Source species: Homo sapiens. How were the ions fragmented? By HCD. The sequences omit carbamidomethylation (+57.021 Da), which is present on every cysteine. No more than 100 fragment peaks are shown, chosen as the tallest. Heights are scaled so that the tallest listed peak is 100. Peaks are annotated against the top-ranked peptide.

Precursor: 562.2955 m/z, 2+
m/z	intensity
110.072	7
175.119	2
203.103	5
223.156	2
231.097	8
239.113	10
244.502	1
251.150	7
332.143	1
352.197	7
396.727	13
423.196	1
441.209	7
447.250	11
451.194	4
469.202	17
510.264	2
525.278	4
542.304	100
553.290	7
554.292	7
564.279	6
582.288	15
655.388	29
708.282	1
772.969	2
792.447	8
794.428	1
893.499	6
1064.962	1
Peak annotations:
175.119	y1
542.304	y5
655.388	y6
792.447	y7
396.727	y7^2
893.499	y8
447.250	y8^2
231.097	b2
332.143	b3
469.202	b4
582.288	b5
525.278	y5-NH3
451.194	b4-H2O
564.279	b5-H2O
203.103	a2
441.209	a4
554.292	a5
553.290	precursor-H2O^2
223.156	int. HL-CO
239.113	int. TH
251.150	int. HL
352.197	int. THL
110.072	imm(H)
What it could be:
1. TETHLPAQAR (prob. 0.99)
Modifications: none
Calculated monoisotopic mass: 1122.5782 Da
Bond coverage: 5 of 9
Protein's organism: Homo sapiens
Stretches of unproven order: T1-E2, P6-A9